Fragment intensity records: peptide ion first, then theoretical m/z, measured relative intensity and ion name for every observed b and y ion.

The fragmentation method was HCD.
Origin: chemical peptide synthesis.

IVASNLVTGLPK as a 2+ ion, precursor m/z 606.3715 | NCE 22
999.583 999 "y10"
213.160 777 "b2"
244.166 300 "y2"
614.387 211 "y6"
928.546 200 "y9"
284.197 155 "b3"
515.319 133 "y5"
500.295 111 "y10++"
841.514 100 "y8"
598.356 89 "b6"
727.471 89 "y7"
968.578 89 "b10"
549.830 78 "y11++"
414.271 67 "y4"
485.272 55 "b5"
1098.652 55 "y11"
371.229 44 "b4"
357.250 33 "y3"
697.424 33 "b7"
855.493 22 "b9"
798.472 11 "b8"

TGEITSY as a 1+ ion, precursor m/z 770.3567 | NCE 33
288.119 999 "b3"
159.076 250 "b2"
269.113 130 "y2"
401.203 120 "b4"
182.081 70 "y1"
370.161 60 "y3"
502.251 50 "b5"
589.283 30 "b6"

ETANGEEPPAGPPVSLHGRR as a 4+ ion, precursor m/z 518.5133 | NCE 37
622.355 999 "y12++"
573.828 410 "y11++"
538.310 390 "y10++"
670.881 240 "y13++"
447.590 190 "y13+++"
509.799 170 "y9++"
461.272 160 "y8++"
415.239 130 "y12+++"
175.119 120 "y1"
130.085 40 "y3+++"
602.242 40 "b6"
731.284 40 "b7"
473.199 30 "b5"
525.300 30 "y4"
921.538 30 "y8"
231.098 20 "b2"
340.202 20 "y9+++"
363.212 20 "y6++"
388.242 20 "y3"
412.746 20 "y7++"
263.154 10 "y4++"
416.178 10 "b4"
725.417 10 "y6"

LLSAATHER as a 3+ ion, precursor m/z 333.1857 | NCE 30
271.638 999 "y4++"
613.305 799 "y5"
386.191 789 "y7++"
542.268 769 "y4"
307.156 689 "y5++"
771.374 500 "y7"
684.342 430 "y6"
342.675 350 "y6++"
221.114 160 "y3++"
442.733 120 "y8++"
441.220 110 "y3"
304.162 80 "y2"
227.175 60 "b2"
175.119 20 "y1"

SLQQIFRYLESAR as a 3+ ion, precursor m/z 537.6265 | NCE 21
705.878 999 "y11++"
641.849 470 "y10++"
521.277 220 "y8++"
201.123 200 "b2"
577.819 160 "y9++"
462.231 150 "y4"
575.315 70 "y5"
447.743 60 "y7++"
329.182 50 "b3"
518.782 50 "b8++"
437.251 40 "b7++"
570.325 40 "b5"
738.378 40 "y6"
333.188 30 "y3"
457.241 30 "b4"
1036.557 30 "b8"
639.846 20 "b10++"

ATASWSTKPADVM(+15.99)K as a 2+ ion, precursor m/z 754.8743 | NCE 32
676.333 999 "y6"
992.508 589 "y9"
294.148 420 "y2"
173.092 340 "b2"
393.217 340 "y3"
331.161 310 "b4"
905.476 280 "y8"
633.313 250 "y11++"
147.113 230 "y1"
1178.587 220 "y10"
804.428 210 "y7"
668.832 190 "y12++"
1116.532 190 "b11"
589.797 170 "y10++"
1265.620 130 "y11"
508.244 110 "y4"
1215.600 100 "b12"
244.129 90 "b3"
517.241 80 "b5"
719.356 80 "y13++"
1336.657 80 "y12"
496.758 70 "y9++"
833.415 60 "b8"
558.770 40 "b11++"
579.281 40 "y5"
604.273 40 "b6"
930.468 20 "b9"
1001.505 20 "b10"
1362.636 20 "b13"

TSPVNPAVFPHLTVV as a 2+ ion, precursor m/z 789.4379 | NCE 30
1079.625 999 "y10"
665.398 659 "y6"
812.466 470 "y7"
695.398 390 "y13++"
1193.668 320 "y11"
385.208 190 "b4"
499.251 150 "b5"
568.345 150 "y5"
189.087 130 "b2"
911.535 110 "y8"
540.316 90 "y10++"
597.338 90 "y11++"
286.140 80 "b3"
982.572 80 "y9"
217.155 70 "y2"
596.304 70 "b6"
766.409 60 "b8"
1389.789 60 "y13"
1292.736 50 "y12"
118.086 20 "y1"
318.202 10 "y3"